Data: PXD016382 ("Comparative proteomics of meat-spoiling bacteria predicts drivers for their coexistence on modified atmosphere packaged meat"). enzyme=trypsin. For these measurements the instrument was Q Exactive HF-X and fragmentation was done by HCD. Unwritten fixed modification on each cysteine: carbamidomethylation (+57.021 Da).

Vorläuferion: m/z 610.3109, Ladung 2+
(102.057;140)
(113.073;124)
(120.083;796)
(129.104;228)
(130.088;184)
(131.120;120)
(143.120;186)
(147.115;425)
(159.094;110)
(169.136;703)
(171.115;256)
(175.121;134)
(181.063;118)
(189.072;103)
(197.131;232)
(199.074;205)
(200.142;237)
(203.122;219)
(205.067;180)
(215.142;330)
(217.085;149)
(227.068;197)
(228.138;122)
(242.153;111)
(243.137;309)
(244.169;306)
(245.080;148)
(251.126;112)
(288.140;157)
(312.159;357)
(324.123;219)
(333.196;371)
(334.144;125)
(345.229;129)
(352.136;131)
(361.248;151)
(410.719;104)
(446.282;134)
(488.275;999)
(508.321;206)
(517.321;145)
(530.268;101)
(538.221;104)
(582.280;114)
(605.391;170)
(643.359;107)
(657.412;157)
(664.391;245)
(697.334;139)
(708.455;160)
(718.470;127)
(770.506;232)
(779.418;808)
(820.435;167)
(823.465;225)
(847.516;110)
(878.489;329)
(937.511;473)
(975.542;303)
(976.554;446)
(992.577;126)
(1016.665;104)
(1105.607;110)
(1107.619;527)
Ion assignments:
y1 +K	147.115
y2 +W	333.196
y3 +L	446.282
y4 +A	517.321
y5 +F	664.391
y6 +D	779.418
y7 +V	878.489
y8 +P	975.542
y8++	488.275
b2 +ED	245.080
y1-H2O	129.104
y1-NH3	130.088
b2-H2O	227.068
b3-H2O	324.123
b5-H2O	538.221
a1	102.057
a2	217.085
int. DPV	312.159
int. DFA	334.144
int. PVDFA	530.268
immonium F	120.083
immonium W	159.094
Likeliest peptide: EDPVDFALWK
Confidence in the match: confident, 99%
PTMs: none; Chemical formula: C58H82N12O17; Mass error: +12.4 ppm; Bond coverage: 8 of 9; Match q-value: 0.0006; Source protein: Cysteine--tRNA ligase (cysS, A0AAW9JV84); Precursor neutral mass: 1218.607 Da; Order not fixed by the main ion series: E1-D2
Probable co-eluting peptide: IEEELFLGLR, 2+, precursor 609.85. Ions: y1 175.121, b2 243.137, y3 345.229, y6 718.470, y7 847.516, y8 976.554, y9 1105.607